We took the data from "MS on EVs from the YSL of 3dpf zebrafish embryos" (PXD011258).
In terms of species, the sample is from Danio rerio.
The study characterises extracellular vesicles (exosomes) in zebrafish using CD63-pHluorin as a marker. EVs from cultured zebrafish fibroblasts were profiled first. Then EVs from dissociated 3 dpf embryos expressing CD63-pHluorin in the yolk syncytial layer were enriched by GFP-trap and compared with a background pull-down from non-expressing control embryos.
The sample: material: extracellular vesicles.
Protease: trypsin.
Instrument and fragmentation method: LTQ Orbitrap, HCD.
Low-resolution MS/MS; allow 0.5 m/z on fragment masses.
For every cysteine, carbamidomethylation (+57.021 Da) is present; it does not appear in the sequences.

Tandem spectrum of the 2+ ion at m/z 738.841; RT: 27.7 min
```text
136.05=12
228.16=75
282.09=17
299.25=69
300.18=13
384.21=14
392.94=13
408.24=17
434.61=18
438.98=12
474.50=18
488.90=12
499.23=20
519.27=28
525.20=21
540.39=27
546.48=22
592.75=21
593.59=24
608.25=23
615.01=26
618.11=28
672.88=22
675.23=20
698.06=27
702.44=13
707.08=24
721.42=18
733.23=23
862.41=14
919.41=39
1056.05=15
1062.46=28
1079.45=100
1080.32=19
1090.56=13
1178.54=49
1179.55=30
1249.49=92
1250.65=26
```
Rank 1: VQAVCGEVDQSER (confident)
Mods: only the fixed ones
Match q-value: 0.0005
Observed mass: 1475.667 Da
Assignments: 519.27 (y4); 733.23 (y6 +VD); 862.41 (y7 +E); 919.41 (y8 +G); 1079.45 (y9 +C); 1178.54 (y10 +V); 1249.49 (y11 +A); 228.16 (b2 +VQ); 299.25 (b3 +A); 1062.46 (y9-NH3); 282.09 (b3-NH3); 540.39 (y9(2+) or b5-H2O); 1080.32 (y9 13C); 1179.55 (y10 13C); 1250.65 (y11 13C)